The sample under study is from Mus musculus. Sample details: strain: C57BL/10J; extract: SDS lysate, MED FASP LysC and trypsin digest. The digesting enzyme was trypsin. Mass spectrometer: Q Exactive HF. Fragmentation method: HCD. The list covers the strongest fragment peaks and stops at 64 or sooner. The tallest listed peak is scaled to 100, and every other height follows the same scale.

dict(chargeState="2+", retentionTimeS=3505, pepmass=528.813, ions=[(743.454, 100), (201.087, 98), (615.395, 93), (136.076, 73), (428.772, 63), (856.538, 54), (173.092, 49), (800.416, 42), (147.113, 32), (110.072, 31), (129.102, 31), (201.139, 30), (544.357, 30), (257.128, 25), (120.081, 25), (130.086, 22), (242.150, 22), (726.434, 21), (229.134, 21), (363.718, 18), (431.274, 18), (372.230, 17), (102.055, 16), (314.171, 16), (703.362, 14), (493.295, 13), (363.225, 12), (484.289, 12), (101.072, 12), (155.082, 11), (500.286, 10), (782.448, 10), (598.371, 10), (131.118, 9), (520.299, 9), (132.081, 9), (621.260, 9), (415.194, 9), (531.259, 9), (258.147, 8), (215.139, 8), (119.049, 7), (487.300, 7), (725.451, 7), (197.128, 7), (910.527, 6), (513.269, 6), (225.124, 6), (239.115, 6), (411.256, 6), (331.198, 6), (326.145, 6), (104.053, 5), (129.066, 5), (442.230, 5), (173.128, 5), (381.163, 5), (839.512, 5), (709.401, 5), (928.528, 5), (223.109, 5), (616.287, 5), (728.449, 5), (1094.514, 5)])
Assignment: AEIQALRQK (0.99)
Modified residues: none
Formula: C45H81N15O14
Monoisotopic mass: 1055.6087 Da
Intensity explained: 61%
Bonds covered: 8 of 8
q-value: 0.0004
Species: Mus musculus
Observed mass: 1055.611 Da
Cleavage: one end was not made by the enzyme
Order taken from the database: none
Peaks accounted for: imm. Q at 101.072, imm. E at 102.055, y1-H2O at 129.102, y1-NH3 at 130.086, y1 at 147.113, a2 at 173.092, b2 at 201.087, int. IQ at 242.150, y2-NH3 at 258.147, b3 at 314.171, y6-NH3++ at 363.718, y6++ at 372.230, y7++ at 428.772, y3 at 431.274, b4 at 442.230, y8-H2O++ at 484.289, y8++ at 493.295, b5 at 513.269, p-NH3++ at 520.299, y4 at 544.357, y5-NH3 at 598.371, y5 at 615.395, y6 at 743.454, b7 at 782.448, y7-NH3 at 839.512, y7 at 856.538